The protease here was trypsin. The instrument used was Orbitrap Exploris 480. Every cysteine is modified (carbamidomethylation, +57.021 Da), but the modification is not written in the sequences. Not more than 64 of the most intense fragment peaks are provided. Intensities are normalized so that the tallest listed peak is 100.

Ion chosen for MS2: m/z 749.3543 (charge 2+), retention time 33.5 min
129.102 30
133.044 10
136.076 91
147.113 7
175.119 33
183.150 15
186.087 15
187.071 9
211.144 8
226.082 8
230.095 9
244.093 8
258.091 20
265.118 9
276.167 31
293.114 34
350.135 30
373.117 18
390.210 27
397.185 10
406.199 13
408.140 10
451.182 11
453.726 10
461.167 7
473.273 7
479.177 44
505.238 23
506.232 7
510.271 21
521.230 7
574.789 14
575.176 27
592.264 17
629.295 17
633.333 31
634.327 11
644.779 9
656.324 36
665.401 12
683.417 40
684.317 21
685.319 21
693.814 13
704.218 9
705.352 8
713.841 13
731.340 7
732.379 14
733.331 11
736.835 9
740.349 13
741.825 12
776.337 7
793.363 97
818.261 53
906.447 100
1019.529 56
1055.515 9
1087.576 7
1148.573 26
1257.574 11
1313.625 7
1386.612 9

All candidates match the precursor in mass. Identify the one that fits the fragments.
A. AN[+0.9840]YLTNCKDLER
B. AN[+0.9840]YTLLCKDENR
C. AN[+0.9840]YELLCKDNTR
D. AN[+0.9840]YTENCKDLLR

C (AN[+0.9840]YELLCKDNTR). b and y ions matched: 7 for A, 8 for B, 20 for C and 8 for D.

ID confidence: 99%
Fragment ions: [(133.044, "imm. C(cam)"), (136.076, "imm. Y"), (175.119, "y1+"), (187.071, "b2+"), (265.118, "int(YE-CO)"), (276.167, "y2+"), (293.114, "int(YE)"), (350.135, "b3+"), (390.210, "y3+"), (397.185, "y6++"), (406.199, "int(YEL)"), (408.140, "int(N[+0.9840]YE)"), (451.182, "a4+"), (453.726, "y7++"), (461.167, "b4-H2O+"), (479.177, "b4+"), (505.238, "y4+"), (510.271, "y8++"), (574.789, "y9++"), (592.264, "b5+"), (633.333, "y5+"), (656.324, "y10++"), (705.352, "b6+"), (713.841, "y11++"), (740.349, "precursor-H2O++"), (776.337, "y6-NH3+"), (793.363, "y6+"), (906.447, "y7+"), (1019.529, "y8+"), (1148.573, "y9+")]